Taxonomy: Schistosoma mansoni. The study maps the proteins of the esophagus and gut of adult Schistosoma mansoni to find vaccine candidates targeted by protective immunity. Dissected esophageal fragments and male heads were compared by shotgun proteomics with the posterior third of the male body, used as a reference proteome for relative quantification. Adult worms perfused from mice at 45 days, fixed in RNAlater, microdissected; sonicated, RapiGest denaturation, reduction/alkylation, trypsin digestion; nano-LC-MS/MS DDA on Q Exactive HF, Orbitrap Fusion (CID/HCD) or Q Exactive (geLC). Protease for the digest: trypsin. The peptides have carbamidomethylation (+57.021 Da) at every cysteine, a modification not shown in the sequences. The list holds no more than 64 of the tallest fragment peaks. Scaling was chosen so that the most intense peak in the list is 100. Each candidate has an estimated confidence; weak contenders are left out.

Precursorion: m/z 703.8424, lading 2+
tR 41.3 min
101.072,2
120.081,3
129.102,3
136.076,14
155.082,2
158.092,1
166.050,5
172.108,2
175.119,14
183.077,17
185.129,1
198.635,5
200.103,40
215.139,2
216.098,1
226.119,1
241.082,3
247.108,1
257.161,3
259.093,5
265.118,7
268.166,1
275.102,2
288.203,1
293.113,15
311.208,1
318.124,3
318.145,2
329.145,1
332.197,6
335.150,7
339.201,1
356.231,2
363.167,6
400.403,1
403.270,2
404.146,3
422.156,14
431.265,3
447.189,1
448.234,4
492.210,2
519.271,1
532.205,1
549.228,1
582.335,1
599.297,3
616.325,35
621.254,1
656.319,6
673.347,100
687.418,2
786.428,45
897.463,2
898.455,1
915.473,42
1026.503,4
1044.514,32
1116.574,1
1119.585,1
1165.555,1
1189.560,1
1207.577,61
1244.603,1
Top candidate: AQYEEIGPAICR
Confidence: 99%
Lower-ranked matches: nothing close
Modified residues: only the fixed ones
Intensity explained: 90%
Cleavages seen: 10 of 11
Source protein: Prolyl oligopeptidase (S09 family) (A0A3Q0KVF2)
Protein's organism: Schistosoma mansoni
Stretches of unproven order: A1-Q2
Fragment ions: 673.347 (y6), 1207.577 (y10), 786.428 (y7), 915.473 (y8), 200.103 (b2), 616.325 (y5), 1044.514 (y9), 183.077 (b2-NH3), 293.113 (internal-YE), 422.156 (internal-YEE), 175.119 (y1), 136.076 (imm(Y)), 335.150 (y2), 265.118 (internal-YE-CO), 656.319 (y6-NH3), 363.167 (b3), 259.093 (internal-EE), 1026.503 (y9-H2O), 448.234 (y3), 404.146 (internal-YEE-H2O), 318.124 (y2-NH3), 599.297 (y5-NH3), 241.082 (internal-EE-H2O), 492.210 (b4), 101.072 (imm(Q)), 172.108 (a2), 275.102 (internal-YE-H2O), 897.463 (y8-H2O), 155.082 (internal-GP), 621.254 (b5), 158.092 (y1-NH3), 268.166 (internal-IGP), 519.271 (y4), 185.129 (internal-AI), 226.119 (internal-GPA), 339.201 (internal-IGPA), 1189.560 (y10-H2O)